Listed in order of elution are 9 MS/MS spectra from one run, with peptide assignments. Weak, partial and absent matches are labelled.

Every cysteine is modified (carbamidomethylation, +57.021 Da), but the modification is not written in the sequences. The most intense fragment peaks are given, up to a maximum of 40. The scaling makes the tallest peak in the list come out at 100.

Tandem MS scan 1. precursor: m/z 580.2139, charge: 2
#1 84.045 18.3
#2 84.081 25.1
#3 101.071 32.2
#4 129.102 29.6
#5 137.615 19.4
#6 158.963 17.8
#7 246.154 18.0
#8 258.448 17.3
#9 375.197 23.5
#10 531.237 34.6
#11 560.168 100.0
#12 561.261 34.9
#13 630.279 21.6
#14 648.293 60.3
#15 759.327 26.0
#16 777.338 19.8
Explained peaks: 246.154 (y2), 375.197 (y3), 561.261 (y5), 648.293 (y6), 777.338 (y7), 630.279 (y6-H2O), 759.327 (y7-H2O), 84.045 (immonium E-H2O), 101.071 (immonium Q)
Best candidate: SS[+79.9663]QESGEEAR (0.50); or S[+79.9663]SQESGEEAR (0.40)

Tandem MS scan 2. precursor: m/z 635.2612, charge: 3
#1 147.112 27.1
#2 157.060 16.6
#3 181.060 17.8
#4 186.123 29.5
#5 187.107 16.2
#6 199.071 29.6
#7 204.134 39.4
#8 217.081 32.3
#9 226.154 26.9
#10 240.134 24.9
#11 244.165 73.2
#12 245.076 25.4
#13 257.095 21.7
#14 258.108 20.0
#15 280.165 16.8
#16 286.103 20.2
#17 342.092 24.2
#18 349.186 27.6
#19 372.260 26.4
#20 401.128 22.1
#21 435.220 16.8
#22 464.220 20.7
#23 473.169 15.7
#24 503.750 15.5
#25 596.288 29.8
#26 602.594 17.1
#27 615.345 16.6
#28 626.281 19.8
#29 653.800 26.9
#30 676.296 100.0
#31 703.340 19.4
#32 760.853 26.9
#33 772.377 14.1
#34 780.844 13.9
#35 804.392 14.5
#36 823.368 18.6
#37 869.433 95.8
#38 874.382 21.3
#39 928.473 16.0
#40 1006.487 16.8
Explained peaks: 147.112 (y1), 244.165 (y2), 772.377 (y7), 869.433 (y8), 435.220 (y8 2+), 1006.487 (y9), 503.750 (y9 2+), 596.288 (y11 2+), 653.800 (y12 2+), 703.340 (y13 2+), 760.853 (y14 2+), 226.154 (y2-H2O), 157.060 (b2-H3PO4), 286.103 (b3-H3PO4), 401.128 (b4-H3PO4), 602.594 (precursor-H3PO4 3+), 217.081 (int(ED-CO)), 245.076 (int(ED)), 258.108 (int(QE))
Best candidate: SS[+79.9663]EDVDGQHPAQEEAPK (0.50); or S[+79.9663]SEDVDGQHPAQEEAPK (0.45)

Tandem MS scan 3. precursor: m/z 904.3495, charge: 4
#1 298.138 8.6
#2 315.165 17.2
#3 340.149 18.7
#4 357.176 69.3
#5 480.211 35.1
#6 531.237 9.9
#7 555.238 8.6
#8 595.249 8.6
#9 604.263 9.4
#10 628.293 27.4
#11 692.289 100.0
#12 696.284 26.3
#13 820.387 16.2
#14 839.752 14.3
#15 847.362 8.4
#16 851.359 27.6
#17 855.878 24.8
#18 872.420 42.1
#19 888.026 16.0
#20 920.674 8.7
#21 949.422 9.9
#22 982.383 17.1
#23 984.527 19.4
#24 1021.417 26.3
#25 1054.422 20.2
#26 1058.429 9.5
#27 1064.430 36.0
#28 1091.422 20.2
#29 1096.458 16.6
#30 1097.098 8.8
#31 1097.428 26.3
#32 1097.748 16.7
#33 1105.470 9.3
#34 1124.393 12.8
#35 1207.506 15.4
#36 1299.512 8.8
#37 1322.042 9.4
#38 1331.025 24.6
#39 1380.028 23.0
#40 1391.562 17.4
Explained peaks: 480.211 (y4), 595.249 (y5), 692.289 (y6), 820.387 (y7), 949.422 (y8), 1207.506 (y10), 604.263 (y10 2+), 920.674 (y23 3+), 357.176 (b3), 315.165 (y3-H2O), 531.237 (y5-CH4SO), 628.293 (y6-CH4SO), 1391.562 (y12-H3PO4), 696.284 (y12-H3PO4 2+), 1380.028 (y24-H3PO4 2+), 340.149 (b3-NH3), 555.238 (b5-H2O), 1054.422 (b19-H2O 2+)
Best candidate: NLESEGKPEDEGS[+79.9663]TEDEAKS[+79.9663]DEEEKPDM[+15.9949]EGK (0.55); or NLESEGKPEDEGST[+79.9663]EDEAKS[+79.9663]DEEEKPDM[+15.9949]EGK (0.25); or NLES[+79.9663]EGKPEDEGSTEDEAKS[+79.9663]DEEEKPDM[+15.9949]EGK (0.10)

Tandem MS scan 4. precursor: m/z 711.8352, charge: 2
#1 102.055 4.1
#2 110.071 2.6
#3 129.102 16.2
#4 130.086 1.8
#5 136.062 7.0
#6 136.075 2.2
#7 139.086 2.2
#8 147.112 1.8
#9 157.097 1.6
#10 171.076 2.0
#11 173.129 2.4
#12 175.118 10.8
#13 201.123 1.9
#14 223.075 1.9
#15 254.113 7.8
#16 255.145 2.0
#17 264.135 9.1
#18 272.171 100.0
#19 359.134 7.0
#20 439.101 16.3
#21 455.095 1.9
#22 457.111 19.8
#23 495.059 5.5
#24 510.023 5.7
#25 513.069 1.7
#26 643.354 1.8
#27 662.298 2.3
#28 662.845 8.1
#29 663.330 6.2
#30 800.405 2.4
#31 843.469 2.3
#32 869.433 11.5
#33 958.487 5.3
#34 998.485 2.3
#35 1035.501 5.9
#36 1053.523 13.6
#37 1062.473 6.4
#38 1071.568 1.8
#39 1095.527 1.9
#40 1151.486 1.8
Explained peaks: 175.118 (y1), 272.171 (y2), 643.354 (y5), 843.469 (y7), 958.487 (y8), 1071.568 (y9), 1151.486 (b10), 255.145 (y2-NH3), 254.113 (b3-H3PO4), 1053.523 (b10-H3PO4), 662.845 (precursor-H3PO4 2+), 173.129 (int(SI-CO)), 201.123 (int(SI))
Best candidate: S[+79.9663]PSIDSIQKDPR (0.95)
Molecular formula: C56H96N17O24P | Precursor mass error: +0.5 ppm | Share of listed intensity explained: 52%

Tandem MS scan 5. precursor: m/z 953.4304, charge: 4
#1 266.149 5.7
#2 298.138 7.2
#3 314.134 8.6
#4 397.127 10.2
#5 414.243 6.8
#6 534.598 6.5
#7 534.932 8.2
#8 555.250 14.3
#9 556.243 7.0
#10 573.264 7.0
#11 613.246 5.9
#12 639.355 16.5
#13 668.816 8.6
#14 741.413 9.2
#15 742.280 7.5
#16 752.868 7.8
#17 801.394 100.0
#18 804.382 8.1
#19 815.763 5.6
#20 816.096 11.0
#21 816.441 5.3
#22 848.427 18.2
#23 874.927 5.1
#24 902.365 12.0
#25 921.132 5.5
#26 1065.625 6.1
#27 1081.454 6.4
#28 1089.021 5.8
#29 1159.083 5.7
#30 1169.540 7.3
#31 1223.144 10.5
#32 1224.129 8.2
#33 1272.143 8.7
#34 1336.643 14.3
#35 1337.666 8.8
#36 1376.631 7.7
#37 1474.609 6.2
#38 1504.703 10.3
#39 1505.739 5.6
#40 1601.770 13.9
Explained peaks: 414.243 (y4), 639.355 (y6), 1336.643 (y13), 668.816 (y13 2+), 1504.703 (y15), 752.868 (y15 2+), 1601.770 (y16), 801.394 (y16 2+), 534.598 (y16 3+), 874.927 (y17 2+), 573.264 (b7), 1474.609 (b16), 555.250 (b7-H2O), 556.243 (b7-NH3), 1376.631 (b16-H3PO4), 266.149 (int(APP)), 298.138 (int(PEA)), 314.134 (int(PES)), 534.932 (y16 3+ M+1)
Best candidate: AGQGTSAPPEAS[+79.9663]PTAAPESSTSFPPAPTSGMSHPQPAAR (0.50); or AGQGTSAPPEASPT[+79.9663]AAPESSTSFPPAPTSGMSHPQPAAR (0.05); or anything else (0.45)

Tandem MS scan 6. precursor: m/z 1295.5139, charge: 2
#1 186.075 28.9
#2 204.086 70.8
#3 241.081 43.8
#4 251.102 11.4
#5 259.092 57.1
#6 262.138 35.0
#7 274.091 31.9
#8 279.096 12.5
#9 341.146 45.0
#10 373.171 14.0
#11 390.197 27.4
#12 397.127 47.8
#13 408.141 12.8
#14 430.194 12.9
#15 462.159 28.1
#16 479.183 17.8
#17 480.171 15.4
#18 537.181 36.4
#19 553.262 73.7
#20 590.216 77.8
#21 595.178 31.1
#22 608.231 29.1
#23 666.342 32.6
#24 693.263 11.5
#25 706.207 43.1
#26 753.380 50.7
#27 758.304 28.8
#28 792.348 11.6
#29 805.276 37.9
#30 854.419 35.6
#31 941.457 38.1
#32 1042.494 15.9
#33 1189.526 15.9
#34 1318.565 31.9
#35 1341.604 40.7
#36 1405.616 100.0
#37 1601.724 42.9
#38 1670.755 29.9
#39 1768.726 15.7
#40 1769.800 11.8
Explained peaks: 262.138 (y2), 390.197 (y3), 553.262 (y4), 666.342 (y5), 753.380 (y6), 854.419 (y7), 941.457 (y8), 1042.494 (y9), 1189.526 (y10), 1318.565 (y11), 1405.616 (y12), 1601.724 (y14), 1768.726 (y15), 595.178 (b5), 373.171 (y3-NH3), 1341.604 (y12-CH4SO), 792.348 (y14-H2O 2+), 1670.755 (y15-H3PO4), 1769.800 (y16-H3PO4), 706.207 (b6-NH3), 805.276 (b7-NH3), 341.146 (int(PDQ))
Best candidate: QSS[+79.9663]PDQVS[+79.9663]PVSEM[+15.9949]TSTSLYQDK (0.75); or QS[+79.9663]SPDQVS[+79.9663]PVSEM[+15.9949]TSTSLYQDK (0.20)

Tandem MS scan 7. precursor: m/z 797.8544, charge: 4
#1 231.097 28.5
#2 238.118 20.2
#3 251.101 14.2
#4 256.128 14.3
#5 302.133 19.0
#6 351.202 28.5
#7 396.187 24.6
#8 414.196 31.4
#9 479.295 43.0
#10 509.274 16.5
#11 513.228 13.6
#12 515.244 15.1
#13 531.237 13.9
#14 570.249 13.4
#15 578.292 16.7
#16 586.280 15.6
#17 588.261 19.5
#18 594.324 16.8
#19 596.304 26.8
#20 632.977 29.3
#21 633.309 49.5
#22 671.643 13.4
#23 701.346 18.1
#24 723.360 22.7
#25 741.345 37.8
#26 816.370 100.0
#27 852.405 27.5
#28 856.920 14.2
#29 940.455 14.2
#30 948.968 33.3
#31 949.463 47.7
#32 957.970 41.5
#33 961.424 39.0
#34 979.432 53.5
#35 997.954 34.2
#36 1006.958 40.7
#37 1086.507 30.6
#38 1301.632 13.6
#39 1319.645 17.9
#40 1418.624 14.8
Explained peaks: 351.202 (y3), 479.295 (y4), 594.324 (y5), 723.360 (y6), 852.405 (y7), 231.097 (b2), 302.133 (b3), 531.237 (b5), 588.261 (b6), 701.346 (b7), 816.370 (b8), 979.432 (b9), 1319.645 (y12-H3PO4), 1006.958 (y19-H3PO4 2+), 513.228 (b5-H2O), 570.249 (b6-H2O), 961.424 (b9-H2O), 238.118 (int(PSA-H2O)), 256.128 (int(PSA)), 414.196 (int(QGLD))
Best candidate: TEATQGLDYVPSAGTIS[+79.9663]PTSS[+79.9663]LEEDKGFK (0.25); or TEATQGLDYVPSAGTIS[+79.9663]PTS[+79.9663]SLEEDKGFK (0.20); or TEATQGLDYVPS[+79.9663]AGTIS[+79.9663]PTSSLEEDKGFK (0.10); or TEATQGLDYVPSAGTIS[+79.9663]PT[+79.9663]SSLEEDKGFK (0.10); or anything else (0.35)

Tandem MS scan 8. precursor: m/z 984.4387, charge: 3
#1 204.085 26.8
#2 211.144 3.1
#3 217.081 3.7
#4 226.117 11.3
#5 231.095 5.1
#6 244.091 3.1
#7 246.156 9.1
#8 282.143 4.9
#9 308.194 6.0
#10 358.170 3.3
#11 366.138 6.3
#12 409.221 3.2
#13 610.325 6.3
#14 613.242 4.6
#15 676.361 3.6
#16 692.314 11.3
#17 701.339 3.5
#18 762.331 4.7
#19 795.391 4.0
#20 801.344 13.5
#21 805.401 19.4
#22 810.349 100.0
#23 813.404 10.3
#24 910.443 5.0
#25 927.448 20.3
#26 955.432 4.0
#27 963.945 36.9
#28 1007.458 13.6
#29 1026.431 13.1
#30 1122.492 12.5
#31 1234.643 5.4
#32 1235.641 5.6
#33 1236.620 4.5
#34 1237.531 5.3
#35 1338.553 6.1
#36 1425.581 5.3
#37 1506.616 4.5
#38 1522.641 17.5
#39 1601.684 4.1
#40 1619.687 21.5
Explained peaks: 246.156 (y2), 692.314 (y6), 805.401 (y7), 1007.458 (y9), 1237.531 (y11), 1338.553 (y12), 1425.581 (y13), 1522.641 (y14), 1619.687 (y15), 810.349 (y15 2+), 963.945 (y18 2+), 1122.492 (b10), 358.170 (y3-NH3), 1601.684 (y15-H2O), 801.344 (y15-H2O 2+), 955.432 (y18-NH3 2+), 282.143 (b3-H2O), 813.404 (b8-H3PO4), 927.448 (b9-H3PO4), 1234.643 (b12-H3PO4), 211.144 (int(PL)), 217.081 (int(TD)), 231.095 (int(TE)), 308.194 (int(PPL)), 613.242 (int(PPSTDD)), 1235.641 (b12-H3PO4 M+1)
Best candidate: GELS[+79.9663]PSFLNPPLPPSTDDSDLSTEEAR (0.70); or GELSPS[+79.9663]FLNPPLPPSTDDSDLSTEEAR (0.15)

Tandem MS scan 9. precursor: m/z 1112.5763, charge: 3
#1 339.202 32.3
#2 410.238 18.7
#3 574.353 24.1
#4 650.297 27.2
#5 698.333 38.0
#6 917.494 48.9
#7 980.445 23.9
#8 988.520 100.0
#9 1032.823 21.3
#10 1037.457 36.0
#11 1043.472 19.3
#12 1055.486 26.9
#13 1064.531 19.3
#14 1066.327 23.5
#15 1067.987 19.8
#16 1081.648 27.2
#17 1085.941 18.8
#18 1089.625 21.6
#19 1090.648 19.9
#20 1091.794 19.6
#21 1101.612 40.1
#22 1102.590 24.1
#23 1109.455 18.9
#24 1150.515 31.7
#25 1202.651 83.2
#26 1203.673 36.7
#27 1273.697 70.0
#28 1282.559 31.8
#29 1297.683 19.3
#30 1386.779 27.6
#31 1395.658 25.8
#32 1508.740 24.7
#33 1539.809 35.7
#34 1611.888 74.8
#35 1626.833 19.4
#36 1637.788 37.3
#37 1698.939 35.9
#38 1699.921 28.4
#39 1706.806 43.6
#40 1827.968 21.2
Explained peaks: 574.353 (y6), 917.494 (y9), 988.520 (y10), 1101.612 (y11), 1202.651 (y12), 1273.697 (y13), 1386.779 (y14), 1611.888 (y16), 1698.939 (y17), 1827.968 (y18), 650.297 (b5), 1282.559 (b12), 1395.658 (b13), 698.333 (b13 2+), 1508.740 (b14), 1637.788 (b15), 1150.515 (b11-H2O), 1297.683 (b13-H3PO4), 1539.809 (b15-H3PO4), 1626.833 (b16-H3PO4), 1706.806 (b16-H2O), 339.202 (int(PQL)), 410.238 (int(PQLA))
Best candidate: RLS[+79.9663]NVSSSGSINLLESPQLATLAEDVTAALAK (0.45); or RLSNVS[+79.9663]SSGSINLLESPQLATLAEDVTAALAK (0.10); or RLSNVSS[+79.9663]SGSINLLESPQLATLAEDVTAALAK (0.10); or RLSNVSSS[+79.9663]GSINLLESPQLATLAEDVTAALAK (0.10); or anything else (0.25)

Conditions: Species in the dataset: Macaca mulatta and Rattus norvegicus. Experimental condition: material: dorsolateral prefrontal cortex; time: 15.5 years of age; age group: young; extract: heat-stable fraction, TiO2 phosphopeptide enrichment. The digesting enzyme was trypsin. Instrument = Q Exactive.